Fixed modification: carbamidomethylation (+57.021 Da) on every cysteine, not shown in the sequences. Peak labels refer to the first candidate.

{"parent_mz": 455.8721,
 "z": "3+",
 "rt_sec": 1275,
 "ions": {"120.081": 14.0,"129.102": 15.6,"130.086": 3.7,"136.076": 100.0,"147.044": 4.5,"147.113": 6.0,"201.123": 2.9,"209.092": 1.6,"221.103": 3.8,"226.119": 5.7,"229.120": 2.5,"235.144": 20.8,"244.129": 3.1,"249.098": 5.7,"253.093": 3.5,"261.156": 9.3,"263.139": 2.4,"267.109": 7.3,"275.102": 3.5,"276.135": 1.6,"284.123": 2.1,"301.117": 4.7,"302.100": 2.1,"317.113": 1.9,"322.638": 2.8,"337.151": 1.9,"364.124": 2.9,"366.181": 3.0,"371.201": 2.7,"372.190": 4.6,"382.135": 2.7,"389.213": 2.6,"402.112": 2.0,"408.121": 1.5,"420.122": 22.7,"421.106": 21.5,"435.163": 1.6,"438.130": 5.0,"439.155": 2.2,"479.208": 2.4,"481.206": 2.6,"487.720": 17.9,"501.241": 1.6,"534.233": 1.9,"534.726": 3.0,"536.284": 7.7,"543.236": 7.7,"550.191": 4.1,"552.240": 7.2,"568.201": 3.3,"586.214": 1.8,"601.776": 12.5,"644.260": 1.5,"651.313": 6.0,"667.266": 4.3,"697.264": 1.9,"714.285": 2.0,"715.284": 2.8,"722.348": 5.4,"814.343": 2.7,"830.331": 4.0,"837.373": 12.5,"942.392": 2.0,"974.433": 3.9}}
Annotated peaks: 147.113 [y1 +K], 261.156 [y2 +N], 389.213 [y3 +Q], 536.284 [y4 +F], 651.313 [y5 +D], 722.348 [y6 +A], 837.373 [y7 +D], 974.433 [y8 +H], 487.720 [y8^2], 552.240 [y9^2 +E], 601.776 [y10^2 +V], 263.139 [b2 +YV], 322.638 [b5^2 +EHD], 830.331 [b7 +AD], 129.102 [y1-H2O], 130.086 [y1-NH3], 244.129 [y2-NH3], 371.201 [y3-H2O], 372.190 [y3-NH3], 479.208 [y8-NH3^2], 543.236 [y9-H2O^2], 235.144 [a2], 201.123 [internal-VE-CO], 229.120 [internal-VE], 249.098 [internal-EH-H2O], 253.093 [internal-HD], 267.109 [internal-EH], 276.135 [internal-FQ], 302.100 [internal-DAD], 364.124 [internal-EHD-H2O], 382.135 [internal-EHD], 439.155 [internal-HDAD], 481.206 [internal-VEHD], 120.081 [Imm-F], 136.076 [Imm-Y]
Putative IDs:
* YVEHDADFQNK	0.99
Modified residues: none
Calculated monoisotopic mass: 1364.5997 Da
Error: -3.8 ppm
Cleavages seen: 10 of 10
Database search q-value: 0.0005
Species: Aspergillus oryzae
Neutral mass: 1364.594 Da
Cleavage: one end was not made by the enzyme

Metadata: Species listed for the study: Lathyrus oleraceus and Aspergillus oryzae RIB40. Experimental condition: material: aqueous extract of colonized pea; time: 7 days; medium: whole yellow pea (solid-state fermentation). Digestion of the proteins employed trypsin. Instrument for these spectra: Orbitrap Exploris 480.